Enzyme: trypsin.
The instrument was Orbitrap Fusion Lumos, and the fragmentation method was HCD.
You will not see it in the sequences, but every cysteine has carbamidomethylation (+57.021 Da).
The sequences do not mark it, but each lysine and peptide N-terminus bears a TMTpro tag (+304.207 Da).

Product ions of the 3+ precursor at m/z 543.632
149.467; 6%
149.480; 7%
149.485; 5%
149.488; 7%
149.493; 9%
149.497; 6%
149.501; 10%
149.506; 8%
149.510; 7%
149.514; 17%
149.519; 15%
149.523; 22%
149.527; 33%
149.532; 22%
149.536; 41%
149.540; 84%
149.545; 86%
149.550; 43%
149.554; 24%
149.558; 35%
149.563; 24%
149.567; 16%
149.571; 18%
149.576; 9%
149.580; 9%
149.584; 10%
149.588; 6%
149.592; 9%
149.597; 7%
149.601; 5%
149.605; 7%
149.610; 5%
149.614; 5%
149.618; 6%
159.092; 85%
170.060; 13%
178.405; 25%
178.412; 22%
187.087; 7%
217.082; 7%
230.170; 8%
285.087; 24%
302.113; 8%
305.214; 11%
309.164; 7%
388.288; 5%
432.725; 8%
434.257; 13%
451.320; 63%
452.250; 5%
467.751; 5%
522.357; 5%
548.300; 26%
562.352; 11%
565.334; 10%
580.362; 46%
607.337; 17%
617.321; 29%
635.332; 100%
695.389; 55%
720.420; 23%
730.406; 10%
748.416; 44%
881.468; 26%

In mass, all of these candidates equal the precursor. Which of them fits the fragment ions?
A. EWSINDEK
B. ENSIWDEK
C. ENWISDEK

ENSIWDEK, option B. How many b and y ions match? 4 for A, 8 for B and 5 for C.

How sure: 99%
Interpreted peaks: 159.092 (imm W), 305.214 (cleaved tag), 432.725 (y4-NH3 2+), 434.257 (b1), 451.320 (y1), 548.300 (b2), 562.352 (y2-H2O), 580.362 (y2), 607.337 (a3), 617.321 (b3-H2O), 635.332 (b3), 695.389 (y3), 720.420 (a4), 730.406 (b4-H2O), 748.416 (b4), 881.468 (y4)